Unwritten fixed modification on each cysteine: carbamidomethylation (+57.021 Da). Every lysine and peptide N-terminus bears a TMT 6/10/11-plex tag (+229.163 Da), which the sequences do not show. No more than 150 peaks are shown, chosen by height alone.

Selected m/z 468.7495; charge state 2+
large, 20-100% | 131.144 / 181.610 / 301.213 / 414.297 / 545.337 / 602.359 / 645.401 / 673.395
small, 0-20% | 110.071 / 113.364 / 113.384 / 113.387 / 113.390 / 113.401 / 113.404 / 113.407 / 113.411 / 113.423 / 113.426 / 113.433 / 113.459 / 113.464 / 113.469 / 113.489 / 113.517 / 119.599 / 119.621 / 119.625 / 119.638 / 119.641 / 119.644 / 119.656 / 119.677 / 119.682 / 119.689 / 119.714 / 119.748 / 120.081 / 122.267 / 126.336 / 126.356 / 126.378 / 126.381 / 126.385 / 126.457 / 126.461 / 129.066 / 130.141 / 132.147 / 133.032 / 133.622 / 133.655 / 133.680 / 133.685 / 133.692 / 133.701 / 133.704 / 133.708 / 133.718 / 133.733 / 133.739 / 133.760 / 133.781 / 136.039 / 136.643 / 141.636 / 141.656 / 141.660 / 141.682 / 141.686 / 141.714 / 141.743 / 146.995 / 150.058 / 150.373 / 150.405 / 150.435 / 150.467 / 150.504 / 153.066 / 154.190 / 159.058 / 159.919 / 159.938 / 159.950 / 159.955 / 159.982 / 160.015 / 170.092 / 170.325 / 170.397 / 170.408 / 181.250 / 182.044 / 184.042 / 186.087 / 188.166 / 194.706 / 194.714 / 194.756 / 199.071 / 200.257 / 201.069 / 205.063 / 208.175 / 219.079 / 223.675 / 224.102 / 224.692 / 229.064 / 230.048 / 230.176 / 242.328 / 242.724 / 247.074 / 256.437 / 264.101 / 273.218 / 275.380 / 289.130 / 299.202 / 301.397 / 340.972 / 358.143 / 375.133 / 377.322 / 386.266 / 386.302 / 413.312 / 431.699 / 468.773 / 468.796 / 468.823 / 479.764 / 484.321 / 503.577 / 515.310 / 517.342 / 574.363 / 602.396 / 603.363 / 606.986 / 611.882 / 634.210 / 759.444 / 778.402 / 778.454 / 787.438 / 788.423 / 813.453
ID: ALMGANM
Probability correct: 95%
Runners-up: none
Modifications: only the fixed ones; Formula: C36[13C]4H70N9[15N]O11S2; Monoisotopic mass: 935.4771 Da; Matched intensity: 56%; Bond coverage: 6 of 6; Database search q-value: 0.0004; Protein match: DNA-directed RNA polymerase subunit beta (rpoB, P0A8V4); Location: 679-685; Cleavage: one end was not made by the enzyme
Peak labels:
int GA	129.066
reporter ion	130.141
reporter ion	131.144
reporter ion isotope	132.147
y1	150.058
int AN	186.087
y2-17	247.074
y2	264.101
a1	273.218
b1	301.213
y4-17	375.133
a2	386.302
b2	414.297
a3	517.342
b3	545.337
a4	574.363
b4	602.359
b4 isotope	603.363
a5	645.401
b5	673.395
a6	759.444
b6	787.438

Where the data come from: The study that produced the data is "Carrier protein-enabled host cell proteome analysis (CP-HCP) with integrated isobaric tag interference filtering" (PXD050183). Sample from Escherichia coli. Recorded for this sample: strain: DH5-alpha; material: cell lysate digest; medium: LB broth. Protease used: trypsin. Setup: Orbitrap Fusion, HCD.